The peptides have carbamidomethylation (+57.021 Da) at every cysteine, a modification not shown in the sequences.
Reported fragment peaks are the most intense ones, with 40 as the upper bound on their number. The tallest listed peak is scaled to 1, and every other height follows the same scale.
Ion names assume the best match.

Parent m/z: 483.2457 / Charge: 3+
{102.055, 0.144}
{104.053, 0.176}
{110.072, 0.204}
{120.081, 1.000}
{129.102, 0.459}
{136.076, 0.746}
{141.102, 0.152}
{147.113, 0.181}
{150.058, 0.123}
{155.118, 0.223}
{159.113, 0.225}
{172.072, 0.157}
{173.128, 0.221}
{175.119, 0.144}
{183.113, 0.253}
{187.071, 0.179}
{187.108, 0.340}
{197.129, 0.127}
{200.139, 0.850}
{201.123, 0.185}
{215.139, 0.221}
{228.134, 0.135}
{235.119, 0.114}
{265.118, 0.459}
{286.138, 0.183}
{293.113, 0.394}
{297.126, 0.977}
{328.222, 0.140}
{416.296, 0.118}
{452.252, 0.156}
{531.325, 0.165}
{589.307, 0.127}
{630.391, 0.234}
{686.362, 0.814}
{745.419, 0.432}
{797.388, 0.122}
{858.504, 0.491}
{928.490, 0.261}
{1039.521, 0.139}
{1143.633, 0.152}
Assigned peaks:
- 147.11: y1 +K
- 452.25: y4 +FGT
- 589.31: y5 +H
- 686.36: y6 +P
- 928.49: y8 +IE
- 228.13: b2 +NI
- 129.10: y1-H2O
- 797.39: y7-H2O
- 1039.52: y9-H2O
- 200.14: a2
- 102.06: immonium E
- 110.07: immonium H
- 120.08: immonium F
- 136.08: immonium Y
Rank 1: NIYEIEPHFGTK 99%
Monoisotopic mass: 1446.7143 Da; Precursor mass error: +0.6 ppm; Intensity explained: 45%; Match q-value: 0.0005; From protein: alpha-amylase (NEMVEDRAFT_v1g244710, A7SEK4); Residues: 99-110; Organism: Nematostella vectensis; Observed mass: 1446.715 Da

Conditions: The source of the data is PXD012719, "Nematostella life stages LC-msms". Sample organism: Nematostella vectensis. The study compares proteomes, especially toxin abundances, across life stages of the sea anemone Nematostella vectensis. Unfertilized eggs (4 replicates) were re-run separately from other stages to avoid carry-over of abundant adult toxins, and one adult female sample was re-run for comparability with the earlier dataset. The sample was digested using trypsin. Source instrument: Q Exactive. These are deconvoluted peaks, so an ion of higher charge, the precursor included, can appear at its 1+ m/z.